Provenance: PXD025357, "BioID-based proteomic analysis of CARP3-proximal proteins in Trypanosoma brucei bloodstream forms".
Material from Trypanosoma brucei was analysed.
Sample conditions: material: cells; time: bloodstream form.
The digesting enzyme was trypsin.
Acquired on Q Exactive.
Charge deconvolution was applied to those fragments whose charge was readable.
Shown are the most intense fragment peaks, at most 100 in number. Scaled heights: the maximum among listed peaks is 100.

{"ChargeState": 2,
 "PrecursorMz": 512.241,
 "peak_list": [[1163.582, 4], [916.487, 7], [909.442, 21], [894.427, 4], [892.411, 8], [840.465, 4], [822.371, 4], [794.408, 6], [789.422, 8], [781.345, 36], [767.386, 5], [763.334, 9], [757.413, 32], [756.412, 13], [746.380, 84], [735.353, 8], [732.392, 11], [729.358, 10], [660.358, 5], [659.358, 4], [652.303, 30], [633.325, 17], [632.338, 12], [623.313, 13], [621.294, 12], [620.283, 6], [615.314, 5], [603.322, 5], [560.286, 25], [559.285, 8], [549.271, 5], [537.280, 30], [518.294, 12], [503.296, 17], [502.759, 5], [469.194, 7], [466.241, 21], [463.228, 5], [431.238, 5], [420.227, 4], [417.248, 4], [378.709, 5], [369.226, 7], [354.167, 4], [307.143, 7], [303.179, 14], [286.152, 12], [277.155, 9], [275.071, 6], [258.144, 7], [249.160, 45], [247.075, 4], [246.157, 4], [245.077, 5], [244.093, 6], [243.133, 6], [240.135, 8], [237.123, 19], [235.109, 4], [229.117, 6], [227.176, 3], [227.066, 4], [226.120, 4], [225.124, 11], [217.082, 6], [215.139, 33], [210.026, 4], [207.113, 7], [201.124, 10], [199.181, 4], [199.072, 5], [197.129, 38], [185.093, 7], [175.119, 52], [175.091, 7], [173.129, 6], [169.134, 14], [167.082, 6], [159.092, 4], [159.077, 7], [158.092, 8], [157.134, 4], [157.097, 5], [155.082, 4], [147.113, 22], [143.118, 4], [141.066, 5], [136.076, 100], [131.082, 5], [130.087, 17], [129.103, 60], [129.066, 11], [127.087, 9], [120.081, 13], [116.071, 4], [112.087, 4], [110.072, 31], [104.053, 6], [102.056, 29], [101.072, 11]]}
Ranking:
1. ELEDAYQR (confident, 99%)
Theoretical neutral mass: 1022.4669 Da | Intensity explained: 33% | Bond coverage: 7 of 7 | Precursor neutral mass: 1022.467 Da | Residues the ladder does not order: none
Marked peaks: Q immonium 101.072 | a1 102.056 | R-NH3 immonium 112.087 | Y immonium 136.076 | y1-NH3 158.092 | y1 175.119 | a2 215.139 | b2-H2O 225.124 | b2 243.133 | y2-NH3 286.152 | y2 303.179 | b3-H2O 354.167 | y3 466.241 | b4-H2O 469.194 | y4 537.280 | y5 652.303 | y6-H2O 763.334 | y6 781.345 | y7 894.427